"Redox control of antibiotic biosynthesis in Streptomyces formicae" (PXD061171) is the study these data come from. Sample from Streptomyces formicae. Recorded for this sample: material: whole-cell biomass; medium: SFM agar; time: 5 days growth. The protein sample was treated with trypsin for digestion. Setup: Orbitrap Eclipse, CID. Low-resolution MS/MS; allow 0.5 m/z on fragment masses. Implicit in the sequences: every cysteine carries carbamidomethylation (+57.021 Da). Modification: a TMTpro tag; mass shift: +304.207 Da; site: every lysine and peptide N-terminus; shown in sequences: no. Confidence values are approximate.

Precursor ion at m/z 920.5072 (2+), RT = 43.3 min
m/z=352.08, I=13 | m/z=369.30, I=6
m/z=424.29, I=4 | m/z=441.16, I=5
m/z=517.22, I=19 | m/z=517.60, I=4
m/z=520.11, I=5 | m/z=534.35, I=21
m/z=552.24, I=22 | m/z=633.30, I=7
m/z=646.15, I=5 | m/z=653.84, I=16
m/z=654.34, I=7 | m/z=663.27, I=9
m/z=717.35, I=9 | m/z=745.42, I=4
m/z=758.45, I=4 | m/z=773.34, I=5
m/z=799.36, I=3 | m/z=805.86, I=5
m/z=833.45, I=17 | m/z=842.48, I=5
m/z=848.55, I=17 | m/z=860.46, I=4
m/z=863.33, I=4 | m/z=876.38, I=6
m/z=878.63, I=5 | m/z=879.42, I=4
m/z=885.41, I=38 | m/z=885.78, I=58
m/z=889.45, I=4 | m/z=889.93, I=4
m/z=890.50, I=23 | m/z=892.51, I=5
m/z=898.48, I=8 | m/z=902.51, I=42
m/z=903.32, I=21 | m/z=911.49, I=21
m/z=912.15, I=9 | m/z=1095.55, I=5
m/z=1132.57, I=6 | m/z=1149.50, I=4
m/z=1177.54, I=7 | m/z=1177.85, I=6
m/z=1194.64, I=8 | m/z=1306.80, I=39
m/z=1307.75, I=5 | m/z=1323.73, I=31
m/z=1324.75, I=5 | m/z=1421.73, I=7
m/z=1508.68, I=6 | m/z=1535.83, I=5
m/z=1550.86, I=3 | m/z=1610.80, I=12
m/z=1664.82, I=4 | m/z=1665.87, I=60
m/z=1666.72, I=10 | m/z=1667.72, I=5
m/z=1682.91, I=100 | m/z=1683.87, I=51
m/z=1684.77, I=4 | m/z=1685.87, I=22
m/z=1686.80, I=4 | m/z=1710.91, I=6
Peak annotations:
y(7) 745.42
y(9) 1306.80
y(9)²⁺ 653.84
y(10) 1421.73
b(2) 534.35
b(3) 663.27
b(4) 1095.55
b(5) 1194.64
b(6) 1323.73
b(9) 1550.86
b(10) 1665.87
b(10)²⁺ 833.45
b(8)-H2O²⁺ 717.35
y(5) or b(2)-NH3 517.22
parent-H2O²⁺ 911.49
y(9) iso1 1307.75
b(6) iso1 1324.75
b(10) iso1 1666.72
Best hit: NDEKVEGAVDR (high)
Explained intensity: 33% | Backbone bonds with an ion: 8 of 10 | Protein's organism: Streptomyces formicae